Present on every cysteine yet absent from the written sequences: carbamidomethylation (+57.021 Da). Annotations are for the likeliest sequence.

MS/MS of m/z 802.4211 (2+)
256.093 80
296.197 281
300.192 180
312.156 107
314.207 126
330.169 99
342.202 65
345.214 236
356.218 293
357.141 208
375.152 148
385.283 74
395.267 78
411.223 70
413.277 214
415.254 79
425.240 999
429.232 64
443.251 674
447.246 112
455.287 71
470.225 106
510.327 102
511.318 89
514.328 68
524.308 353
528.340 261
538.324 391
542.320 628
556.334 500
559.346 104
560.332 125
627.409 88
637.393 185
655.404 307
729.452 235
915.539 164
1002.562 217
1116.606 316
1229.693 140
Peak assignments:
y3 +TPK	345.21
y5 +TI	559.35
y7 +GL	729.45
y8 +W	915.54
y9 +S	1002.56
y10 +N	1116.61
y11 +L	1229.69
b4	375.15
y5-NH3	542.32
y6-NH3	655.40
b3-H2O	256.09
b4-H2O	357.14
b5-H2O	470.23
Interpretation: DTGTLNSWGLTITPK (prob. 0.99)
Calculated mass: 1602.8253 Da
Error: +1.4 ppm
Matched intensity: 33%
Backbone bonds with an ion: 7 of 14
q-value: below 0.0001
Taxon: Myxococcus xanthus
Precursor neutral mass: 1602.828 Da

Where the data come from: Taxon: Myxococcus xanthus DK 1622. Sample details: strain: DK1622 background; material: cells. The protease here was trypsin. Mass spectrometer Orbitrap Exploris 480, fragmentation HCD.